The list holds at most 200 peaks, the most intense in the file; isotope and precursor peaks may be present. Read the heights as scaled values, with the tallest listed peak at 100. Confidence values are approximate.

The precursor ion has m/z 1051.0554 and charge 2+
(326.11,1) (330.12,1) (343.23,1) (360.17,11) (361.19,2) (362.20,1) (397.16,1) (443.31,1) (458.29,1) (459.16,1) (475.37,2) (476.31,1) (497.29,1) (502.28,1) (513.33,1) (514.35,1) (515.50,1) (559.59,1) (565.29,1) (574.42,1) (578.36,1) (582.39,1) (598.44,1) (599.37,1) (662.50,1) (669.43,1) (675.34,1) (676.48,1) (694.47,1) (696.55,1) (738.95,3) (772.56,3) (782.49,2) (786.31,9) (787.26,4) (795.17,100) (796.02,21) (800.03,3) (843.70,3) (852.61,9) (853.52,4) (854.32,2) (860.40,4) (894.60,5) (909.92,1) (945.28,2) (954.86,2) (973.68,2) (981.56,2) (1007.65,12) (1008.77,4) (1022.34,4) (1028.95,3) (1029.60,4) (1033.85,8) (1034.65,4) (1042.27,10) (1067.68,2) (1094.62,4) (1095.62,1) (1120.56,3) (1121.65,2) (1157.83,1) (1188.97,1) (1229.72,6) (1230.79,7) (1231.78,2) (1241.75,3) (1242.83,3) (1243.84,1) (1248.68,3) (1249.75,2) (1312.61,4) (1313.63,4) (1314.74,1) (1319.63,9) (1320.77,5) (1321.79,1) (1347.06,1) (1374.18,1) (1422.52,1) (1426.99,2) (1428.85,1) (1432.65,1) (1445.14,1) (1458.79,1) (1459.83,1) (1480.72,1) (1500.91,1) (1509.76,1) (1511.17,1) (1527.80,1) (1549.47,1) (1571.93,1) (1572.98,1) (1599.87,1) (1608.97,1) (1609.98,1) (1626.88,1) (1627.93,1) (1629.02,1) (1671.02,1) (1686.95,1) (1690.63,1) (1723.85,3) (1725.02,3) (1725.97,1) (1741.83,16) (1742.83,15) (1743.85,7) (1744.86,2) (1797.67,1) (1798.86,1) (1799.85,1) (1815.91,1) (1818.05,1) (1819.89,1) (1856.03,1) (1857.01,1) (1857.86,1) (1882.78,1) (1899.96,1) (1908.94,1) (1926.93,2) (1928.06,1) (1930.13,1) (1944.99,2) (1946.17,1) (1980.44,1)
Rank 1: (+42.01)-IIEDLRAQIFANTVDNAR, 85%
Mass error: -0.1 ppm | Share of listed intensity explained: 58% | Backbone bonds with an ion: 9 of 17 | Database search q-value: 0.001 | Neutral mass: 2100.096 Da | Stretches of unproven order: I1-E3, L5-R6, N12-D15, N16-R18
Peak identities: 795.17 -> y14++; 1741.83 -> b15+; 1742.83 -> b15+ M+1; 1007.65 -> y9+; 360.17 -> y3+; 1042.27 -> p-H2O++; 786.31 -> y14-H2O++ or y14-NH3++; 852.61 -> y15++; 1319.63 -> y12+; 1320.77 -> y12+ M+1; 860.40 -> y8+; 1094.62 -> b9+; 1008.77 -> y9+ M+1; 1312.61 -> b11+; 1313.63 -> b11+ M+1; 1120.56 -> y10+; 1725.02 -> b15-H2O+ M+1; 1241.75 -> b10+; 1248.68 -> y11+; 1723.85 -> b15-H2O+; 782.49 -> b6+; 1121.65 -> y10+ M+1; 1249.75 -> y11+ M+1; 361.19 -> y3+ M+1; 1095.62 -> b9+ M+1

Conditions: The sample material stems from Homo sapiens. Digest: trypsin. Expect fragment mass errors of up to 0.5 m/z.